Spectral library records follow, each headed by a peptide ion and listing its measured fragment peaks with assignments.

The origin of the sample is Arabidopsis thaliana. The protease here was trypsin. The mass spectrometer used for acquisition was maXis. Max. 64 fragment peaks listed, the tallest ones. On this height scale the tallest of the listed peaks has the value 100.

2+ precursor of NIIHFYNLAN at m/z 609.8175
228.135	8	b2
229.118	4	?
280.129	5	?
285.134	10	internal-HF
303.115	5	?
313.134	5	?
320.171	5	?
325.151	4	?
330.182	7	?
341.216	9	b3
348.189	7	?
391.198	9	internal-YNL
392.228	6	?
398.219	12	internal-IHF
415.174	4	?
425.183	5	internal-FYN
430.185	4	?
448.196	11	internal-HFY
450.281	5	a4
461.250	5	b4-NH3
478.276	38	b4
479.249	5	?
494.292	5	?
496.252	9	y8^2+
497.242	4	?
522.277	4	?
528.250	4	?
534.242	5	?
538.266	7	internal-FYNL
562.241	23	internal-HFYN
567.292	8	?
567.354	6	?
580.327	4	?
597.350	12	a5
607.381	12	?
625.345	36	b5
627.323	5	?
629.304	7	?
638.326	13	?
647.335	5	?
658.292	4	?
659.315	4	?
675.323	38	?
680.313	4	?
696.354	4	?
731.401	4	?
737.394	9	?
745.398	4	?
759.409	10	?
788.407	35	b6
816.403	6	?
850.419	7	?
857.431	8	?
861.408	4	?
874.464	10	?
885.425	11	b7-NH3
902.452	100	b7
949.486	4	?
987.538	12	a8
998.509	4	b8-NH3
1015.537	17	b8
1038.578	4	?
1095.599	10	?
1117.601	11	?
How sure: 99%